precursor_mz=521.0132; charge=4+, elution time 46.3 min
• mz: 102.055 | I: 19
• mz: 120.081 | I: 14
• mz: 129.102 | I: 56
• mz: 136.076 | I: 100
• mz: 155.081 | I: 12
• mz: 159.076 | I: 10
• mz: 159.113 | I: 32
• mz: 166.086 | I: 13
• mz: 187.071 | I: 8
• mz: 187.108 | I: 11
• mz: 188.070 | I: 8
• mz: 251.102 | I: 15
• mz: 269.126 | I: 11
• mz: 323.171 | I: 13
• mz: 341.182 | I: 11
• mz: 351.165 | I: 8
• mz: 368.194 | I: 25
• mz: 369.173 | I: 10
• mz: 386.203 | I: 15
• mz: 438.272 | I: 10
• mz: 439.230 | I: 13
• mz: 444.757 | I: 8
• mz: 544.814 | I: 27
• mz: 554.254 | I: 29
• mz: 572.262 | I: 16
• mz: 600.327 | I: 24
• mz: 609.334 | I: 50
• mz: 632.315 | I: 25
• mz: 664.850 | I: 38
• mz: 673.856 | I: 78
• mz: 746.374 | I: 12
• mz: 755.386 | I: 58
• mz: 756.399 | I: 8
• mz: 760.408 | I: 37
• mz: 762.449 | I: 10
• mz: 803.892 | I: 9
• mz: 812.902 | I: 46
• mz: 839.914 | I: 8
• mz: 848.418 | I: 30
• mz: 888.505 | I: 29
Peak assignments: y5 = 632.315; y6 +K = 760.408; y7 +K = 888.505; y7++ = 444.757; y9++ +TV = 544.814; y10++ +E = 609.334; y11++ +E = 673.856; y12++ +Y = 755.386; y13++ +D = 812.902; y14++ +A = 848.418; b4 = 386.203; b6 +AD = 572.262; y10-H2O++ = 600.327; y11-H2O++ = 664.850; y12-H2O++ = 746.374; y13-H2O++ = 803.892; y14-NH3++ = 839.914; b3-H2O = 269.126; b4-H2O = 368.194; b4-NH3 = 369.173; b5-H2O = 439.230; b6-H2O = 554.254; internal AS = 159.076; internal SV-CO = 159.113; internal AD = 187.071; internal SV = 187.108; Imm-E = 102.055; Imm-Y = 136.076
Candidates, best first:
1. QASVADYEETVKKAREAW [99%]
Theoretical neutral mass: 2080.0225 Da; Intensity explained: 81%; From protein: Alpha-aminoadipic semialdehyde dehydrogenase (ALDH7A1, P49419); Residues: 82-99; Species: Homo sapiens; Observed mass: 2080.024 Da; Order not shown by the fragments: Q1-V4, T10-V11, A14-W18

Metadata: organism=Homo sapiens. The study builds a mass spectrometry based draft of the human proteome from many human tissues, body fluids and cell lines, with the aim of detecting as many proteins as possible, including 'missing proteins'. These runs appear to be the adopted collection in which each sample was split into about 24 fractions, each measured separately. MS2 fragmentation method: HCD.